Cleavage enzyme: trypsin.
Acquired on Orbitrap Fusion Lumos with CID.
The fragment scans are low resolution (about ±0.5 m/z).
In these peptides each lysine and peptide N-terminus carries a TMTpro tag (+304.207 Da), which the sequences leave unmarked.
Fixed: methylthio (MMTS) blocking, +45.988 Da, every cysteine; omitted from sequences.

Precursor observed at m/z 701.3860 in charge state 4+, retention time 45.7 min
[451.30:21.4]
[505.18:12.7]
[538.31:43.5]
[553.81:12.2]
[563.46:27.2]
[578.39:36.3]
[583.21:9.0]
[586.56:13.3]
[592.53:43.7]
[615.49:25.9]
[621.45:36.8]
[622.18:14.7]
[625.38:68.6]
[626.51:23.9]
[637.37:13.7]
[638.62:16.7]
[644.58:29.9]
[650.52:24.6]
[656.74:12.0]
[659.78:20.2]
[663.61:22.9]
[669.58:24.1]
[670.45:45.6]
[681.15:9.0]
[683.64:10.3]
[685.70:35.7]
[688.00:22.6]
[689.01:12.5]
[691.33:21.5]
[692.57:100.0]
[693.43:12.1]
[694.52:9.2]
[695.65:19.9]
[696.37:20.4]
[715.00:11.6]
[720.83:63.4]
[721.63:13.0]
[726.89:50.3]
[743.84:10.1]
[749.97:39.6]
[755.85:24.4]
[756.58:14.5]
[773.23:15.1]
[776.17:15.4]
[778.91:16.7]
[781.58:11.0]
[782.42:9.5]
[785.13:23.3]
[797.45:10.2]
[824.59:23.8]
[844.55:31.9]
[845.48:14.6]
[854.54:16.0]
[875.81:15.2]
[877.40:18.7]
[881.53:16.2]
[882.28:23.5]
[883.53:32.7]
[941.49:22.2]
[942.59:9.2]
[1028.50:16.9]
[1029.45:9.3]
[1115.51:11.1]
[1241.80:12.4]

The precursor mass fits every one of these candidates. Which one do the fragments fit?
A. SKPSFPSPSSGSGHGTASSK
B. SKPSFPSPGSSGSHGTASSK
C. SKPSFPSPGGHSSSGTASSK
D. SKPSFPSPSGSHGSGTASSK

Option C. Matches among the b and y ions: 19 for A, 19 for B, 24 for C and 20 for D.

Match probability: 0.99
Interpreted peaks: 451.30 = y1; 538.31 = y2; 578.39 = b5^2; 592.53 = b12^3; 621.45 = b13^3; 625.38 = y3; 626.51 = y3 iso1; 670.45 = b7^2; 696.37 = y4; 726.89 = b17^3; 776.17 = b10^2 or y14^2; 797.45 = y5; 824.59 = b2 or y15^2; 844.55 = b11^2; 854.54 = y6; 941.49 = y7 or y17^2; 1028.50 = y8; 1029.45 = y8 iso1; 1115.51 = y9